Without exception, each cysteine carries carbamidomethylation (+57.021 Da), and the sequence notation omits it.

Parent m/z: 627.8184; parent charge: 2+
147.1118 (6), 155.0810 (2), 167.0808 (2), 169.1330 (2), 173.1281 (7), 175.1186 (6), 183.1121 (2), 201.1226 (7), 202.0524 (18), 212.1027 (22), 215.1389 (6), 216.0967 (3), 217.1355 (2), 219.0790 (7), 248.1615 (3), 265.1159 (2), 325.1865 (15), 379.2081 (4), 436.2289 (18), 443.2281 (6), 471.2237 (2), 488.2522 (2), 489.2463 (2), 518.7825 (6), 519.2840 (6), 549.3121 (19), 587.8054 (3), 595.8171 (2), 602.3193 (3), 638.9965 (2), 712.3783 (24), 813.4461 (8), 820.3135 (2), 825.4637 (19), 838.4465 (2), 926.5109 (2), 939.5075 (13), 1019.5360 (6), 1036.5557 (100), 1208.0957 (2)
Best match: AM[Oxidation]PNLYIGFGR (prob. 0.99)
Elemental formula: C57H87N15O15S
Precursor error: -0.3 ppm
Intensity explained: 75%
Protein match: Porin (B9G79_16185, A0A1Z3NC22)
Position in protein: 106-116
Precursor neutral mass: 1253.622 Da
Stretches of unproven order: A1-M2, F9-G10
Peak labels: y1 at 175.1186, y3 at 379.2081, y4 at 436.2289, y5 at 549.3121, y6 at 712.3783, y7 at 825.4637, y8 at 939.5075, y9 at 1036.5557, y9(2+) at 518.7825, b2 at 219.0790, y9-NH3 at 1019.5360, b2-CH4SO at 155.0810, prec-CH4SO(2+) at 595.8171, internal PN at 212.1027, internal PNL at 325.1865, internal PNLY at 488.2522, y9(2+)+i at 519.2840

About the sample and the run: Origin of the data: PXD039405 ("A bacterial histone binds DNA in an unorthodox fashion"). Proteolysis was carried out with trypsin. Peptides were fragmented with HCD.